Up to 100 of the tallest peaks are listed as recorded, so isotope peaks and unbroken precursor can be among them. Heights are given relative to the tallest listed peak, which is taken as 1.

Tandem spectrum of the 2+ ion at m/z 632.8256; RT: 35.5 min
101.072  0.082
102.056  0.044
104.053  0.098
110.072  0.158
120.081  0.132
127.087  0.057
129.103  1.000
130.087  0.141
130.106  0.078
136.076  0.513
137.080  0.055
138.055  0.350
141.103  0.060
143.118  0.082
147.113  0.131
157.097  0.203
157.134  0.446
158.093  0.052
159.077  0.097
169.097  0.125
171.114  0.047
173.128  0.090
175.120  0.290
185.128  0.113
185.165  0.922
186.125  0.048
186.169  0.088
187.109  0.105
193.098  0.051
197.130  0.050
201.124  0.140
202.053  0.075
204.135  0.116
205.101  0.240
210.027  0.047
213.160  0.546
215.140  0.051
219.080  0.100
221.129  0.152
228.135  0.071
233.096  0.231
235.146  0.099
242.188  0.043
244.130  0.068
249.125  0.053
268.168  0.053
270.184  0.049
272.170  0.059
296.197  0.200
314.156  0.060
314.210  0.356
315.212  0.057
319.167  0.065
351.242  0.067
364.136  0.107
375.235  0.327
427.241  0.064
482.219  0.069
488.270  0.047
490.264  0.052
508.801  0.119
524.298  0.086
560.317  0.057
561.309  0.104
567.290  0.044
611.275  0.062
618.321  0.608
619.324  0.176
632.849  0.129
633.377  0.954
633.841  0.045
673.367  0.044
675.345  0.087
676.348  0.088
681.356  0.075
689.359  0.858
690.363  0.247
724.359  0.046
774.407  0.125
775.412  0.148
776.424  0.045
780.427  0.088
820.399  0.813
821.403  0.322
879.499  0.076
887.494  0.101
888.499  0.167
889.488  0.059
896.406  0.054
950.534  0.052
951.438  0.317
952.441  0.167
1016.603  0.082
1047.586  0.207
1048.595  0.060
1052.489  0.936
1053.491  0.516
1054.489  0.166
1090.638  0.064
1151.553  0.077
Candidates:
* IVTMMAGADSIR	99%
PTMs: none
Elemental formula: C52H93N15O17S2
Monoisotopic mass: 1263.6315 Da
Mass error: +4.0 ppm
Intensity explained: 51%
Bond coverage: 10 of 11
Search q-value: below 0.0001
Precursor neutral mass: 1263.637 Da
Peak identities:
175.120 y1+
375.235 y3+
490.264 y4+
561.309 y5+
618.321 y6+
689.359 y7+
820.399 y8+
951.438 y9+
1052.489 y10+
1151.553 y11+
213.160 b2+
314.210 b3+
158.093 y1-NH3+
296.197 b3-H2O+
427.241 b4-H2O+
185.165 a2+
173.128 internal VT-CO
201.124 internal VT
205.101 internal TM-CO
233.096 internal TM
364.136 internal TMM
104.053 M immonium
186.169 a2+ isotope
315.212 b3+ isotope
619.324 y6+ isotope
690.363 y7+ isotope
821.403 y8+ isotope
952.441 y9+ isotope
1053.491 y10+ isotope
1054.489 y10+ 2nd isotope

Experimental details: Species sampled: Burkholderia sp. H5.7(2011). The sample: strain: SRS-46; genome: SAMN08567954; material: cells; treatment: untreated (no uranium); dose: 0 µM uranium; time: 1 day; medium: 4 M medium with 0.04% yeast extract. Digested with trypsin. The mass spectrometer was Q Exactive.